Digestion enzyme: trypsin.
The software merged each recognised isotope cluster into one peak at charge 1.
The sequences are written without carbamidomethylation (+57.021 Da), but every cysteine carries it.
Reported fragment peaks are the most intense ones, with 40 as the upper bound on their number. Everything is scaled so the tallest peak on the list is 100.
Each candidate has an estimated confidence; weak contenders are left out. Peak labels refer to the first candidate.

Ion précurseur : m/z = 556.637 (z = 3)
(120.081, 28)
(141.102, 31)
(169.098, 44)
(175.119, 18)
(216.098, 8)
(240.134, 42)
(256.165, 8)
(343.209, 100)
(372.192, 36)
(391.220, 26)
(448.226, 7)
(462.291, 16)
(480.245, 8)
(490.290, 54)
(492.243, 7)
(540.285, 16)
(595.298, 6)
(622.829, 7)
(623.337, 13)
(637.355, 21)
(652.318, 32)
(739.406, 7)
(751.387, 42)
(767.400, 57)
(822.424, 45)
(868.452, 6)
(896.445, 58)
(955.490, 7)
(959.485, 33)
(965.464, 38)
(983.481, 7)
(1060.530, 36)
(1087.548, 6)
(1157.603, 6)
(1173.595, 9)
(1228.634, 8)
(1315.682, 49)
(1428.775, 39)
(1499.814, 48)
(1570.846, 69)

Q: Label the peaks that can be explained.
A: 175.119 = y1 | 343.209 = y3 | 595.298 = y5 | 652.318 = y6 | 751.387 = y7 | 822.424 = y8 | 959.485 = y9 | 480.245 = y9++ | 1060.530 = y10 | 622.829 = y12++ | 1315.682 = y13 | 1428.775 = y14 | 1499.814 = y15 | 1570.846 = y16 | 169.098 = b2 | 240.134 = b3 | 141.102 = a2 | 256.165 = int(AAL)

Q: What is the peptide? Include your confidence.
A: PAALAALTHAVGHDPAR
How sure: very high

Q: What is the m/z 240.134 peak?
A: mz=240.134; ion=b3; description=the first 3 residues (PAA), charge 1+

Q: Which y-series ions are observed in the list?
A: y1, y3, y5, y6, y7, y8, y9, y10, y12, y13, y14, y15 and y16.

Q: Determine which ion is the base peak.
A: m/z 343.209 corresponds to y3, i.e. the last 3 residues (PAR), charge 1+.